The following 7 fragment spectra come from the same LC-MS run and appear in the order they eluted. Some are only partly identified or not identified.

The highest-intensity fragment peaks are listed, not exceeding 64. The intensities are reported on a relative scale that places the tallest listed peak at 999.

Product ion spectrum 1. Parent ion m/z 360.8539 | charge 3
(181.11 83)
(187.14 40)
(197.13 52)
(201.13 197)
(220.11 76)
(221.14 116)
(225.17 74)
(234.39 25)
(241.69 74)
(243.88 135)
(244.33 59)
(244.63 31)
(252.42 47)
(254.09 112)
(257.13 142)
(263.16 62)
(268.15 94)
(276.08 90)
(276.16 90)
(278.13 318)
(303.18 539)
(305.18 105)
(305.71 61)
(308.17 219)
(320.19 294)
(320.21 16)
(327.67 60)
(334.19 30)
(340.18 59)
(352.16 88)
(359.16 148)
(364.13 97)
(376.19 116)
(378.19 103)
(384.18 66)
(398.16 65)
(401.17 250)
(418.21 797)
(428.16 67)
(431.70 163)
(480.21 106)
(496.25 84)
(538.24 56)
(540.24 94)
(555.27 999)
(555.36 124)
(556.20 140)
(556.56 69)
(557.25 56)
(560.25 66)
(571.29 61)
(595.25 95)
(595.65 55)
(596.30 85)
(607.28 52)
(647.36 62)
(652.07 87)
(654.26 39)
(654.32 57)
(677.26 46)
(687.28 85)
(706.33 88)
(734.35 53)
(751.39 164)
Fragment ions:
* 303.18 = y(3) +GAR
* 418.21 = y(4) +D
* 555.27 = y(5) +H
* 278.13 = y(5)++
* 327.67 = y(6)++ +V
* 751.39 = y(7) +P
* 376.19 = y(7)++
* 201.13 = b(2) +TV
* 401.17 = y(4)-NH3
* 538.24 = y(5)-NH3
* 734.35 = y(7)-NH3
* 334.19 = PVH internal
* 352.16 = VHD internal
Peptide: TVEPVHDGAR
How sure: 0.99

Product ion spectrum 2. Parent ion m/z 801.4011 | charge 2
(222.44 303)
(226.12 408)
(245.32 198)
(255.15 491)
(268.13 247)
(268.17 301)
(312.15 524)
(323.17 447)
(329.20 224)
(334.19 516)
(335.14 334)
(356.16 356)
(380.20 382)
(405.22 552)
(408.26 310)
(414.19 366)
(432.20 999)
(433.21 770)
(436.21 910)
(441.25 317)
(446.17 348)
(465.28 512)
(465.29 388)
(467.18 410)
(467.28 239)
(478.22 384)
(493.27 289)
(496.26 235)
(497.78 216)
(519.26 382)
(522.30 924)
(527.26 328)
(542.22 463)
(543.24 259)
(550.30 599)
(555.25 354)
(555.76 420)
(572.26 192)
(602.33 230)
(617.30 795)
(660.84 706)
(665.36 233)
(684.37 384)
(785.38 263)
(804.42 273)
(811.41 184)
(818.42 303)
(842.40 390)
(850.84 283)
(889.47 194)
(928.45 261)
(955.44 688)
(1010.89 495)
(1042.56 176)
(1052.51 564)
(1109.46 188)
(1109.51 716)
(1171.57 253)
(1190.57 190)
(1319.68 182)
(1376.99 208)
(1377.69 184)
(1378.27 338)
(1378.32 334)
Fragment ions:
* 785.38 = y(8)
* 842.40 = y(9) +G
* 955.44 = y(10) +P(ox)
* 478.22 = y(10)++
* 1052.51 = y(11) +P
* 1109.51 = y(12) +G
* 1319.68 = y(14) +PI
* 226.12 = b(3) +GPA
* 380.20 = b(5) +GP
* 493.27 = b(6) +I
* 550.30 = b(7) +G
* 414.19 = y(4)-H2O
* 543.24 = y(5)-NH3
* 465.28 = a(6)
* 522.30 = a(7)
* 268.17 = GPI internal
* 356.16 = GQP(ox)G internal
Peptide: GPAGPIGPP(ox)GPAGQP(ox)GDK
How sure: 0.40
Not ruled out: something else - 0.60

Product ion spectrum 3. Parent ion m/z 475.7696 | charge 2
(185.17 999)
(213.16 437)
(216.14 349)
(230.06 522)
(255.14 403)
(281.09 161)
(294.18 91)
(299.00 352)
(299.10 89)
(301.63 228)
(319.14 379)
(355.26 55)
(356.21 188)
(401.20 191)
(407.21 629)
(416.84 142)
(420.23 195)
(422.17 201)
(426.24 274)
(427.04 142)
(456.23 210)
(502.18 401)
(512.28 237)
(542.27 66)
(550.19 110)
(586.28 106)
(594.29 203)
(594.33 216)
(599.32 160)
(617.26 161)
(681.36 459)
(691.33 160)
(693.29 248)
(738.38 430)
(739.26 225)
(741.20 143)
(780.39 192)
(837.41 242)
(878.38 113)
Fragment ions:
* 594.33 = y(6)
* 681.36 = y(7) +S
* 738.38 = y(8) +G
* 426.24 = y(9)++ +L
* 213.16 = b(2) +VL
* 185.17 = a(2)
Peptide: VLGSGSGVFK
How sure: 0.85
Not ruled out: something else - 0.15

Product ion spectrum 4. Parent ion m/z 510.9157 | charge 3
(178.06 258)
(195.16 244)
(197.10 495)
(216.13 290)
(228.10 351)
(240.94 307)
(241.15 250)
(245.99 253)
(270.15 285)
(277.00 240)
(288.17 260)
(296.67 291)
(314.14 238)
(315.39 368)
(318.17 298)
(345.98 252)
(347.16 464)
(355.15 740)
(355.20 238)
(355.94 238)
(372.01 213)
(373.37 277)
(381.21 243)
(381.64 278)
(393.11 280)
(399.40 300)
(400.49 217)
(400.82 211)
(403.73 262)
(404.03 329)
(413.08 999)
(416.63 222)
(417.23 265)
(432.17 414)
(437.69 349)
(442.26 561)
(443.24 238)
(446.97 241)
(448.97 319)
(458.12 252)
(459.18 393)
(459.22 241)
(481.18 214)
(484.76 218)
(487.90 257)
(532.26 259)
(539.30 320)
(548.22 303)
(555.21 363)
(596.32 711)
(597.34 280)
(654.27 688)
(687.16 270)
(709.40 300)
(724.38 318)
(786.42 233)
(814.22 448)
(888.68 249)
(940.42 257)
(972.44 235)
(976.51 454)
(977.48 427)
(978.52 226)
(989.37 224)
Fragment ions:
* 539.30 = y(5)
* 270.15 = y(5)++
* 596.32 = y(6) +G
* 709.40 = y(7) +I
* 355.20 = y(7)++
* 403.73 = y(8)++ +P
* 976.51 = y(10) +P(ox)G
* 555.21 = b(6)
Peptide: DGTSGHP(ox)GPIGPP(ox)GPR
How sure: 0.35
Not ruled out: something else - 0.65

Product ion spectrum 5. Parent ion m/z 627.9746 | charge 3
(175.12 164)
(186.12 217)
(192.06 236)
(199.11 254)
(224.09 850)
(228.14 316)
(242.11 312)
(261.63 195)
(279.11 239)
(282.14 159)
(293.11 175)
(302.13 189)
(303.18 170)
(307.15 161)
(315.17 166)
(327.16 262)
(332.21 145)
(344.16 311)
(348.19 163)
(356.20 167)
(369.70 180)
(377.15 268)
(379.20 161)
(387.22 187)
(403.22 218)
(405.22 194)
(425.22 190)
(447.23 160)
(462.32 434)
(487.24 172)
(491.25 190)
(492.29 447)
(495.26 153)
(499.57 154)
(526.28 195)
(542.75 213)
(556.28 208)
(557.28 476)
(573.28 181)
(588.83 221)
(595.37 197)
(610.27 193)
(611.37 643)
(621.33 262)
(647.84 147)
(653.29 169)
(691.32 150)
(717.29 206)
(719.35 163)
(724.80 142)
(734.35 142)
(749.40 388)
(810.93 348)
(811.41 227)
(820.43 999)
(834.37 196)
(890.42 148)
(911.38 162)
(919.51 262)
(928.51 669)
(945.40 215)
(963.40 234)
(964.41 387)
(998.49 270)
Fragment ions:
* 356.20 = y(3) +TVH
* 556.28 = y(5) +AE
* 719.35 = y(6) +Y
* 834.37 = y(7) +D
* 963.40 = y(8) +E
* 379.20 = b(3) +HQI
* 492.29 = b(4) +L
* 621.33 = b(5) +E
* 749.40 = b(6) +Q
* 820.43 = b(7) +A
* 919.51 = b(8) +V
* 945.40 = y(8)-H2O
* 573.28 = b(10)-H2O++
Peptide: HQILEQAVEDYAETVH
How sure: 0.99

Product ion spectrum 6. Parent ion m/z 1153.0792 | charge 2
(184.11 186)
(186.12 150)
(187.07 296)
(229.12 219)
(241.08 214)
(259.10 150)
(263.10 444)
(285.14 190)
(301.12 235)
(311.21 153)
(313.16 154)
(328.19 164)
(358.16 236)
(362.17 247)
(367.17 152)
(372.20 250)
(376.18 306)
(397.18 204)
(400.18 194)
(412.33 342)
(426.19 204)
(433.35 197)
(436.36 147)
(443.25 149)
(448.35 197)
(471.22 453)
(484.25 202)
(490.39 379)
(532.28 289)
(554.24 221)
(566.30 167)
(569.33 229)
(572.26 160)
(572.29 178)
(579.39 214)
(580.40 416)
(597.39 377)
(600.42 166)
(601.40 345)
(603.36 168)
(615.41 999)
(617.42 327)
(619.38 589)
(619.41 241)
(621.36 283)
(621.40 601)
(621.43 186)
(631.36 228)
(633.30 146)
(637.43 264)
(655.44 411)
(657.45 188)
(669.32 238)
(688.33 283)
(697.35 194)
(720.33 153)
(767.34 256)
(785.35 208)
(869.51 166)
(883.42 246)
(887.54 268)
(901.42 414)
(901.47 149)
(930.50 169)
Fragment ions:
* 187.07 = b(2) +GE
* 301.12 = b(3) +N
* 400.18 = b(4) +V
* 471.22 = b(5) +A
* 572.26 = b(6) +T
* 901.42 = b(9) +TEV
* 229.12 = y(2)-H2O
* 358.16 = y(3)-H2O
* 883.42 = b(9)-H2O
Peptide: GENVATTEVADIVGLVDFVEEV
How sure: 0.40
Not ruled out: something else - 0.60

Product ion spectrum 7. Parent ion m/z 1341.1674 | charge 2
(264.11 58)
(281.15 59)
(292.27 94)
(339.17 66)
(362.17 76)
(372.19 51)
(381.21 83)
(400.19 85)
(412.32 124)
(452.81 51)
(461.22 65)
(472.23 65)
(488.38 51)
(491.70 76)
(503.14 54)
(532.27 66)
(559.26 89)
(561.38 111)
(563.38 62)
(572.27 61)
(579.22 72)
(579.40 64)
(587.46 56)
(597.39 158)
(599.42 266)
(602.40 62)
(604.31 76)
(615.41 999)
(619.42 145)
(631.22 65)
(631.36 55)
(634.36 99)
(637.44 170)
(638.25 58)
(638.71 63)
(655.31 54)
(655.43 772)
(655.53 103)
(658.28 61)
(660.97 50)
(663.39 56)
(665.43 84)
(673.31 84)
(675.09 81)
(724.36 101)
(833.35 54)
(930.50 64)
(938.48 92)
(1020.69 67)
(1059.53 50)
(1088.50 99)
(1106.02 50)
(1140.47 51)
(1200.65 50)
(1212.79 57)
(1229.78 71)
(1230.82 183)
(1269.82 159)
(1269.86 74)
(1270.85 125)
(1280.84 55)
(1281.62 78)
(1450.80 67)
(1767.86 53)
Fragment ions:
* 281.15 = y(2) +VY
* 400.19 = b(4)
* 572.27 = b(6) +AT
* 673.31 = b(7) +T
* 655.31 = b(7)-H2O
* 1281.62 = b(13)-H2O
* 372.19 = a(4)
Peptide: GENVATTEVADIVGLVDFVEEVNVY
How sure: 0.60
Not ruled out: something else - 0.40

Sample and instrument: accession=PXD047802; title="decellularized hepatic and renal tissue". The analysed material came from Mus musculus. The study characterizes the extracellular matrix proteome (matrisome) of mouse liver and kidney scaffolds produced by whole-organ perfusion decellularization. Decellularized liver and kidney scaffolds were analyzed by label-free shotgun proteomics to compare tissue-specific matrisome composition. Digestion of the proteins employed trypsin. The instrument was impact II.